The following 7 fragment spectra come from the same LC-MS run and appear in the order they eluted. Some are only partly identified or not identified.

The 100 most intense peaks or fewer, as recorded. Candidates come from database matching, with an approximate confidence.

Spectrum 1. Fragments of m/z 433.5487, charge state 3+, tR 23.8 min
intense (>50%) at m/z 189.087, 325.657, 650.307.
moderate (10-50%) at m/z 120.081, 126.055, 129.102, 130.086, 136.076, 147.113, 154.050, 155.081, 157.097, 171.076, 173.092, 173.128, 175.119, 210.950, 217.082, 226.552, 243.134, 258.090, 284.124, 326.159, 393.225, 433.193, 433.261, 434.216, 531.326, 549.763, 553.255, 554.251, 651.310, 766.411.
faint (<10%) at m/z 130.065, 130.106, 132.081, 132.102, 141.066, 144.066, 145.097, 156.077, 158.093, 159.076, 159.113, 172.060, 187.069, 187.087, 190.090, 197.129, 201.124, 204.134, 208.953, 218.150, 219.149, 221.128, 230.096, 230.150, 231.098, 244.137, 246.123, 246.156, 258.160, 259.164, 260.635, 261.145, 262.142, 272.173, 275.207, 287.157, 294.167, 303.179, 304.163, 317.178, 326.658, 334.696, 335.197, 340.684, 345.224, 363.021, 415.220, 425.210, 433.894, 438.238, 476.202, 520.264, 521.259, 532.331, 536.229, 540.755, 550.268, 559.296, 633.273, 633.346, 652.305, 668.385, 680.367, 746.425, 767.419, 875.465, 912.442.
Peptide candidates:
  TVGEDEHSVGLR - 0.90
Calculated monoisotopic mass: 1297.6262 Da
Mass error: -1.5 ppm
Bond coverage: 6 of 11
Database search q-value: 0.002
Source protein: LuxR family transcriptional regulator (CBS1_07530, A0ABX5QSV3)
Residues: 602-613
Neutral mass: 1297.624 Da
Peptide ends: one end was not made by the enzyme
Order not fixed by the main ion series: T1-V2, E4-E6, S8-V9, G10-L11
Labelled peaks:
m/z 175.119: y(1) +R
m/z 345.224: y(3) +GL
m/z 531.326: y(5) +SV
m/z 668.385: y(6) +H
m/z 334.696: y(6)++
m/z 521.259: y(9)++ +EDE
m/z 549.763: y(10)++ +G
m/z 201.124: b(2) +TV
m/z 158.093: y(1)-NH3
m/z 540.755: y(10)-H2O++
m/z 173.128: a(2)
m/z 230.150: a(3)
m/z 335.197: y(6)++ isotope
m/z 532.331: y(5) isotope
m/z 550.268: y(10)++ isotope

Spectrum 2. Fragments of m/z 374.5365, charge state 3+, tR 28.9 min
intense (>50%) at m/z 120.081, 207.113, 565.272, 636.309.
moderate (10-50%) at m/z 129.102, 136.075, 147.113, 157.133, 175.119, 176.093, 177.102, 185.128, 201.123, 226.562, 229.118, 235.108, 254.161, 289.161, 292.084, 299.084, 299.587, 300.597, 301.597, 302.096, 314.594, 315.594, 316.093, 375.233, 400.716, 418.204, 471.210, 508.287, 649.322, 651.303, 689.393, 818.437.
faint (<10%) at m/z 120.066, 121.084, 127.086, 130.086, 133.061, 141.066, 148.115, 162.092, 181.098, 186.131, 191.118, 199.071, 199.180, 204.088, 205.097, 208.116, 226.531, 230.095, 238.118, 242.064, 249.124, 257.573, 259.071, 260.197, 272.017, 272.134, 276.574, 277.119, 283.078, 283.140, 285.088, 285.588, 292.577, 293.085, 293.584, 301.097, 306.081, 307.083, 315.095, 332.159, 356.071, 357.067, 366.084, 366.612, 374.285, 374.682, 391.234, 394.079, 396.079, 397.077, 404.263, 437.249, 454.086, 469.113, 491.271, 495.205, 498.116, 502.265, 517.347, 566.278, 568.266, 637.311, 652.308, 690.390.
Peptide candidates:
  GFVEGDITRK - 0.65
  other - 0.35
Neutral mass: 1120.588 Da
Labelled peaks:
m/z 147.113: y(1) +K
m/z 404.263: y(3) +TR
m/z 517.347: y(4) +I
m/z 689.393: y(6) +GD
m/z 818.437: y(7) +E
m/z 205.097: b(2) +GF
m/z 129.102: y(1)-H2O
m/z 130.086: y(1)-NH3
m/z 400.716: y(7)-H2O++
m/z 177.102: a(2)
m/z 120.081: F immonium
m/z 121.084: F immonium isotope
m/z 148.115: y(1) isotope
m/z 690.390: y(6) isotope

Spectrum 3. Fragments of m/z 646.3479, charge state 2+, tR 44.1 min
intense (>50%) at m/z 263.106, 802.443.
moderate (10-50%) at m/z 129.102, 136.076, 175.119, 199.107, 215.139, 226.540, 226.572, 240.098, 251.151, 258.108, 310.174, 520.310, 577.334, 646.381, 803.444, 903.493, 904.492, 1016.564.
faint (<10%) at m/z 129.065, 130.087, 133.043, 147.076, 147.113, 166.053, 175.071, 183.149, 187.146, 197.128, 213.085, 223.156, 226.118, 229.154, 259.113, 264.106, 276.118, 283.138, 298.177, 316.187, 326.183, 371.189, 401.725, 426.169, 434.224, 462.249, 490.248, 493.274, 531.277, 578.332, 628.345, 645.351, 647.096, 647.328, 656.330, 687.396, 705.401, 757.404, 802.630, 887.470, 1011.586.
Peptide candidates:
  SSTLTPQGPIYK - 0.99
Calculated monoisotopic mass: 1290.6820 Da
Mass error: -0.6 ppm
Bond coverage: 9 of 11
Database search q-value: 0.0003
Source protein: RNA 2',3'-cyclic phosphodiesterase (thpR, A0AAE5XBQ2)
Residues: 163-174
Neutral mass: 1290.681 Da
Peptide ends: one end was not made by the enzyme
Order not fixed by the main ion series: P9-I10
Labelled peaks:
m/z 147.113: y(1) +K
m/z 310.174: y(2) +Y
m/z 520.310: y(4) +PI
m/z 577.334: y(5) +G
m/z 705.401: y(6) +Q
m/z 802.443: y(7) +P
m/z 401.725: y(7)++
m/z 903.493: y(8) +T
m/z 1016.564: y(9) +L
m/z 175.071: b(2) +SS
m/z 276.118: b(3) +T
m/z 490.248: b(5) +LT
m/z 129.102: y(1)-H2O
m/z 130.087: y(1)-NH3
m/z 258.108: b(3)-H2O
m/z 371.189: b(4)-H2O
m/z 147.076: a(2)
m/z 197.128: TL-H2O internal
m/z 199.107: TP internal
m/z 215.139: TL internal
m/z 226.118: PQ internal
m/z 283.138: PQG internal
m/z 298.177: TLT-H2O internal
m/z 316.187: TLT internal
m/z 493.274: PQGPI internal
m/z 136.076: Y immonium
m/z 259.113: b(3)-H2O isotope
m/z 578.332: y(5) isotope
m/z 803.444: y(7) isotope
m/z 904.492: y(8) isotope

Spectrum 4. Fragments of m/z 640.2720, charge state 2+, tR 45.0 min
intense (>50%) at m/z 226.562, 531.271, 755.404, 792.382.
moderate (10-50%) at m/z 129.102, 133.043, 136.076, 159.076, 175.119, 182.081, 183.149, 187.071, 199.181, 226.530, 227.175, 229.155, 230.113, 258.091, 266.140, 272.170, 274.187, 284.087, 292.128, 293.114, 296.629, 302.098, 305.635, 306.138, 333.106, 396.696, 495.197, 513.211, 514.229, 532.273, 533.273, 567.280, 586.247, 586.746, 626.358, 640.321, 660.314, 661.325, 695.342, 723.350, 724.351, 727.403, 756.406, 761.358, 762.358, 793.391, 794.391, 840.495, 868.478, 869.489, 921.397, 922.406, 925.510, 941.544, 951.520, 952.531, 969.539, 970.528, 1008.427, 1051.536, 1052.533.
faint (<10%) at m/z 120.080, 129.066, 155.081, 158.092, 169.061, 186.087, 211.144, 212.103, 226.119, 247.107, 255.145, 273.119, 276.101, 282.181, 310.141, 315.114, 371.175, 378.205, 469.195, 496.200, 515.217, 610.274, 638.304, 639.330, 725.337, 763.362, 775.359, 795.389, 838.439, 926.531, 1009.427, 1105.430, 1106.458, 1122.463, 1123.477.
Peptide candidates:
  ADEGDPGAFMNR - 0.99
Calculated monoisotopic mass: 1278.5299 Da
Mass error: -0.4 ppm
Bond coverage: 6 of 11
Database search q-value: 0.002
Source protein: 4Fe-4S dicluster domain-containing protein (CBS1_01715, A0ABX5QUE9)
Residues: 222-233
Neutral mass: 1278.529 Da
Peptide ends: one end was not made by the enzyme
Order not fixed by the main ion series: A1-D2, E3-D5, F9-N11
Labelled peaks:
m/z 175.119: y(1) +R
m/z 567.280: y(4) +FMN
m/z 638.304: y(5) +A
m/z 695.342: y(6) +G
m/z 792.382: y(7) +P
m/z 396.696: y(7)++
m/z 187.071: b(2) +AD
m/z 1105.430: b(11)
m/z 158.092: y(1)-NH3
m/z 775.359: y(7)-NH3
m/z 169.061: b(2)-H2O
m/z 159.076: a(2)
m/z 120.080: F immonium
m/z 793.391: y(7) isotope
m/z 794.391: y(7) 2nd isotope
m/z 795.389: y(7) 3rd isotope

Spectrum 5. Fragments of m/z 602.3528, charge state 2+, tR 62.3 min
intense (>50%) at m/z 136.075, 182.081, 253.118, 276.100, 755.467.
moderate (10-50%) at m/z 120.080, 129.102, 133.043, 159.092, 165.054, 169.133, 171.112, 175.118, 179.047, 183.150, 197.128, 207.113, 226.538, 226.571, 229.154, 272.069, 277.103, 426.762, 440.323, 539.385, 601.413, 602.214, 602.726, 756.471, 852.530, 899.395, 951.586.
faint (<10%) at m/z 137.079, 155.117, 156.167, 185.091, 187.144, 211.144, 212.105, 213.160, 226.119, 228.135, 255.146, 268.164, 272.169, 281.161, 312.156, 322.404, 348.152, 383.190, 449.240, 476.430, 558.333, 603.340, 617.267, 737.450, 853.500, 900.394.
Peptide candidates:
  KVIVVTDPVAY - 0.99
Calculated monoisotopic mass: 1202.6911 Da
Mass error: -0.0 ppm
Bond coverage: 6 of 10
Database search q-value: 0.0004
Source protein: Alcohol dehydrogenase (CBS1_06315, A0ABX5QSG0)
Residues: 44-54
Neutral mass: 1202.691 Da
Peptide ends: one end was not made by the enzyme
Order not fixed by the main ion series: K1-V4, T6-D7
Labelled peaks:
m/z 182.081: y(1) +Y
m/z 253.118: y(2) +A
m/z 449.240: y(4) +PV
m/z 440.323: b(4)
m/z 539.385: b(5) +V
m/z 755.467: b(7) +TD
m/z 426.762: b(8)++ +P
m/z 951.586: b(9) +V
m/z 211.144: b(2)-NH3
m/z 737.450: b(7)-H2O
m/z 169.133: PV-CO internal
m/z 171.112: VA internal
m/z 197.128: PV internal
m/z 213.160: VI internal
m/z 268.164: PVA internal
m/z 312.156: DPV internal
m/z 383.190: DPVA internal
m/z 136.075: Y immonium
m/z 137.079: Y immonium isotope
m/z 756.471: b(7) isotope

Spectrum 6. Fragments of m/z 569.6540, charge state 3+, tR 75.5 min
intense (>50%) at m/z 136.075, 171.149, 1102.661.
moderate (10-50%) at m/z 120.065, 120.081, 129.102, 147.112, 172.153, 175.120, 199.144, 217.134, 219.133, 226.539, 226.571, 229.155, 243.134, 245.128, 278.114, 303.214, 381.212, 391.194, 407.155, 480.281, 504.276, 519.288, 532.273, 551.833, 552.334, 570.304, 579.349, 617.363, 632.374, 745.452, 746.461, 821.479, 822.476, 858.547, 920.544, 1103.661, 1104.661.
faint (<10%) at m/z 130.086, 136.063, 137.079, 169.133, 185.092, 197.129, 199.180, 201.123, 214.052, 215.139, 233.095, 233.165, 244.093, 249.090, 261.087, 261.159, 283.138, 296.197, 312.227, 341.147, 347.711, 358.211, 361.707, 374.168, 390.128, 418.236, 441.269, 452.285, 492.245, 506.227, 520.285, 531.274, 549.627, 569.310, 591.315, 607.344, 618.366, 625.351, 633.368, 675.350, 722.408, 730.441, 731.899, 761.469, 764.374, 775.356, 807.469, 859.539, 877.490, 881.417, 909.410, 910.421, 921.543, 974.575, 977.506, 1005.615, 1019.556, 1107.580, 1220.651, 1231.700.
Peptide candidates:
  VVYNEPFILITDRK - 0.99
Calculated monoisotopic mass: 1705.9403 Da
Mass error: -0.1 ppm
Bond coverage: 11 of 13
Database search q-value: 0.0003
Source protein: Chaperonin GroEL (groL, A0ABX5QTC8)
Residues: 211-224
Neutral mass: 1705.940 Da
Peptide ends: one end was not made by the enzyme
Order not fixed by the main ion series: Y3-N4
Labelled peaks:
m/z 147.112: y(1) +K
m/z 303.214: y(2) +R
m/z 418.236: y(3) +D
m/z 519.288: y(4) +T
m/z 632.374: y(5) +I
m/z 745.452: y(6) +L
m/z 858.547: y(7) +I
m/z 1005.615: y(8) +F
m/z 1102.661: y(9) +P
m/z 551.833: y(9)++
m/z 1231.700: y(10) +E
m/z 199.144: b(2) +VV
m/z 129.102: y(1)-H2O
m/z 130.086: y(1)-NH3
m/z 607.344: y(10)-H2O++
m/z 171.149: a(2)
m/z 197.129: IT-H2O internal
m/z 215.139: IT internal
m/z 217.134: PF-CO internal
m/z 233.165: FI-CO internal
m/z 244.093: NE internal
m/z 245.128: PF internal
m/z 261.159: FI internal
m/z 278.114: YN internal
m/z 341.147: NEP internal
m/z 358.211: PFI internal
m/z 374.168: EPF internal
m/z 407.155: YNE internal
m/z 506.227: VYNE internal
m/z 120.081: F immonium
m/z 136.075: Y immonium
m/z 137.079: Y immonium isotope
m/z 172.153: a(2) isotope
m/z 552.334: y(9)++ isotope
m/z 746.461: y(6) isotope
m/z 1103.661: y(9) isotope
m/z 1104.661: y(9) 2nd isotope

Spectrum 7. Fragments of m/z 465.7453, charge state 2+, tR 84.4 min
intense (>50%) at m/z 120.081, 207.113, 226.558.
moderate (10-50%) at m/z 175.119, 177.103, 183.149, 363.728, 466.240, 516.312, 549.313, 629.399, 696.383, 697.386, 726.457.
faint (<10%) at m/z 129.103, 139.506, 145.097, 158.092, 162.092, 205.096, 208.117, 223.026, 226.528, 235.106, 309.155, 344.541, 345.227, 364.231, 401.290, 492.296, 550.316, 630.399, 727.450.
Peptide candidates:
  SFFGFGIR - 0.99
Calculated monoisotopic mass: 929.4759 Da
Mass error: +0.1 ppm
Bond coverage: 5 of 7
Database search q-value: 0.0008
Source protein: Serine protease, ClpP class (CBS1_03340, A0ABX5QQY3)
Residues: 60-67
Neutral mass: 929.476 Da
Peptide ends: one end was not made by the enzyme
Order not fixed by the main ion series: S1-F2, G6-I7
Labelled peaks:
m/z 175.119: y(1) +R
m/z 345.227: y(3) +GI
m/z 492.296: y(4) +F
m/z 549.313: y(5) +G
m/z 696.383: y(6) +F
m/z 235.106: b(2) +SF
m/z 158.092: y(1)-NH3
m/z 207.113: a(2)
m/z 177.103: FG-CO internal
m/z 205.096: FG internal
m/z 120.081: F immonium
m/z 208.117: a(2) isotope
m/z 550.316: y(5) isotope
m/z 697.386: y(6) isotope

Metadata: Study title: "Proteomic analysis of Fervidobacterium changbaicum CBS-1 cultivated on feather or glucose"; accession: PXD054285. Sampled organism(s): Fervidobacterium changbaicum. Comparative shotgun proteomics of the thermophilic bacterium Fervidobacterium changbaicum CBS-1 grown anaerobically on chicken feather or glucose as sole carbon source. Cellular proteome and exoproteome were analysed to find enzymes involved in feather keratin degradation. The sample: strain: CBS-1; genome: CP026721. The protease used was trypsin. Instrument | Orbitrap Exploris 480.